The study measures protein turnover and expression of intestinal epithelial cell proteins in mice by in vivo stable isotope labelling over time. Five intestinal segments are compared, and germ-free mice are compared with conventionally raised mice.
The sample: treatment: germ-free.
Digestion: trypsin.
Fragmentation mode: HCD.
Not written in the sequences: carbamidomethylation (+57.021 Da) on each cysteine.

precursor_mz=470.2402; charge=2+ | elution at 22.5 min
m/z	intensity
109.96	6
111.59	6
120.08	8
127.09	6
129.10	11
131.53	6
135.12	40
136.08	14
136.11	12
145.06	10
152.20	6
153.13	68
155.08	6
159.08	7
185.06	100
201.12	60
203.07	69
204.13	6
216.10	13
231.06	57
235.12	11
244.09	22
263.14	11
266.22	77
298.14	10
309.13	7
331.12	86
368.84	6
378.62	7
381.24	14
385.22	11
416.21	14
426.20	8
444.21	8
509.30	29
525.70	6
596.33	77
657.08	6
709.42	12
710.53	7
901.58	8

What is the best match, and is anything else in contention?
* DDLSGADIK[Label:13C(6)]: 99%

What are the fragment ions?
331.12 = internal-SGAD; 596.33 = y6+; 266.22 = y2+; 203.07 = a2+; 153.13 = y1+; 201.12 = internal-LS; 231.06 = b2+; 135.12 = y1-H2O+; 509.30 = y5+; 244.09 = internal-GAD; 381.24 = y3+; 216.10 = internal-SGA; 709.42 = y7+; 136.11 = y1-NH3+; 145.06 = internal-SG

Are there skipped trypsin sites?
The peptide contains none.

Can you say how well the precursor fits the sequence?
Computed m/z 470.2399, giving +0.7 ppm error.

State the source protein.
26S proteasome regulatory subunit 4 (Psmc1, P62192), residues 388 to 396.